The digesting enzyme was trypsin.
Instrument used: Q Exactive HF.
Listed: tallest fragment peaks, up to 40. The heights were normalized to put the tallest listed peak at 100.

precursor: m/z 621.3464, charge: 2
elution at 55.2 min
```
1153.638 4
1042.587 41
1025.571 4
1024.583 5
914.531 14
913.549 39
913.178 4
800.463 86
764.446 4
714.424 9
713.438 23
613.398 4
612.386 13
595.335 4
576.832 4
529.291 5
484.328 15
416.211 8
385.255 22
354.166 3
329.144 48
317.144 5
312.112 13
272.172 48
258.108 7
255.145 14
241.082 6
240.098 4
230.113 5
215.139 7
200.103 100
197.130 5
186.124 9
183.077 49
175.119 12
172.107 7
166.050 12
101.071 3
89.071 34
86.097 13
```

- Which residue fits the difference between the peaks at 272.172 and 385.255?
  Delta = 113.083; match: leucine or isoleucine (L/I) (residue mass 113.084).

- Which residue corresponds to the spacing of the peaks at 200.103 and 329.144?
  The interval measures 129.041 and matches glutamate (E), residue mass 129.043.

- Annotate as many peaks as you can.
  175.119 y1 +R, 272.172 y2 +P, 385.255 y3 +L, 484.328 y4 +V, 612.386 y5 +Q, 713.438 y6 +T, 800.463 y7 +S, 913.549 y8 +I, 1042.587 y9 +E, 200.103 b2 +AQ, 329.144 b3 +E, 255.145 y2-NH3, 1024.583 y9-H2O, 1025.571 y9-NH3, 1153.638 y10-NH3, 576.832 y10-H2O++, 183.077 b2-NH3, 172.107 a2, 230.113 int TQ, 240.098 int QE-H2O, 258.108 int QE, 317.144 int STQ, 416.211 int STQV, 86.097 L/I immonium, 101.071 Q immonium

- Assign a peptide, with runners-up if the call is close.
  1) AQEISTQVLPR 0.99

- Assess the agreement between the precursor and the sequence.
  Since the calculated m/z is 621.3461, the error works out to +0.6 ppm.

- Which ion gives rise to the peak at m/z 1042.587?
  At m/z 1042.587: y9, corresponding to the last 9 residues (EISTQVLPR), charge 1+.

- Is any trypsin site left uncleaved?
  No site was missed.

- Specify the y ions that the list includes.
  y1, y2, y3, y4, y5, y6, y7, y8 and y9.